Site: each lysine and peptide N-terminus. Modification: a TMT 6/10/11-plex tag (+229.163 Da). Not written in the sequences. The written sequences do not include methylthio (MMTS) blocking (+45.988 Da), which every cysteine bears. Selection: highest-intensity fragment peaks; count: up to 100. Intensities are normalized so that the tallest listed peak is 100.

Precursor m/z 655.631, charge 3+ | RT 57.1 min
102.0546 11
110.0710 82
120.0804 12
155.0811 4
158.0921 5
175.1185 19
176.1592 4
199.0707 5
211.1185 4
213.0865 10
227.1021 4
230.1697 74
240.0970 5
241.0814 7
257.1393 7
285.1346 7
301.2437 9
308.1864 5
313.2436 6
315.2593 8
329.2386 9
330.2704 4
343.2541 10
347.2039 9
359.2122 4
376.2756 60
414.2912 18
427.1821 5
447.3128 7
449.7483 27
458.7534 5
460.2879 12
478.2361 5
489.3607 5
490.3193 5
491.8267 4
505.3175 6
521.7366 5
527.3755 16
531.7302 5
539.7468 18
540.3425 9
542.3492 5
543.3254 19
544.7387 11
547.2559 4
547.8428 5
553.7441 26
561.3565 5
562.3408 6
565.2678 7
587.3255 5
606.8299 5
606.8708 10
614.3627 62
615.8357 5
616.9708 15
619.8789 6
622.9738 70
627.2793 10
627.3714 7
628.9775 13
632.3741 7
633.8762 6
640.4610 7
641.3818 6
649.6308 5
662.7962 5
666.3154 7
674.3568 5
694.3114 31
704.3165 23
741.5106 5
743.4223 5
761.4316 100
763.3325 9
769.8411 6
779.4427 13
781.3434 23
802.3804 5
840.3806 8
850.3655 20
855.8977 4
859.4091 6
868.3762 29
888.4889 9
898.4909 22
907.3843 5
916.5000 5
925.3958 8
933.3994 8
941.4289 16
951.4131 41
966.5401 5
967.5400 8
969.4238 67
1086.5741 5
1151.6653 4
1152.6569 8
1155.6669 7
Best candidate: VCSESSTHFAT[Phospho]LTAR
Confidence in the match: 99%
Modifications: phosphorylation on T11
Theoretical neutral mass: 1963.8736 Da
Intensity explained: 66%
Backbone bonds with an ion: 13 of 14
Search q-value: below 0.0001
Precursor neutral mass: 1963.871 Da
Residues whose order the peaks leave open: T13-A14
Ions assigned:
- 102.0546: imm. E
- 110.0710: imm. H
- 120.0804: imm. F
- 158.0921: y1-NH3
- 175.1185: y1
- 230.1697: intact tag
- 257.1393: internal-HF-CO
- 285.1346: internal-HF
- 301.2437: a1
- 329.2386: b1
- 347.2039: y3
- 449.7483: y8-H3PO4^2
- 460.2879: y4
- 478.2361: b2
- 543.3254: y5-H3PO4
- 544.7387: b8-H2O^2
- 547.2559: b3-H2O
- 553.7441: b8^2
- 565.2678: b3
- 614.3627: y6-H3PO4
- 622.9738: precursor-H3PO4^3
- 627.2793: b9^2
- 649.6308: precursor-H2O^3
- 662.7962: b10^2
- 666.3154: a4
- 694.3114: b4
- 704.3165: b11-H3PO4^2
- 761.4316: y7-H3PO4
- 763.3325: b5-H2O
- 769.8411: y14-H3PO4^2
- 781.3434: b5
- 840.3806: a6
- 850.3655: b6-H2O
- 859.4091: y7
- 868.3762: b6
- 898.4909: y8-H3PO4
- 941.4289: a7
- 951.4131: b7-H2O
- 969.4238: b7
- 1086.5741: y10-H3PO4

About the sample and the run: The biological material was derived from Mus musculus. The sample was digested using trypsin. The measurements were made on Orbitrap Fusion Lumos.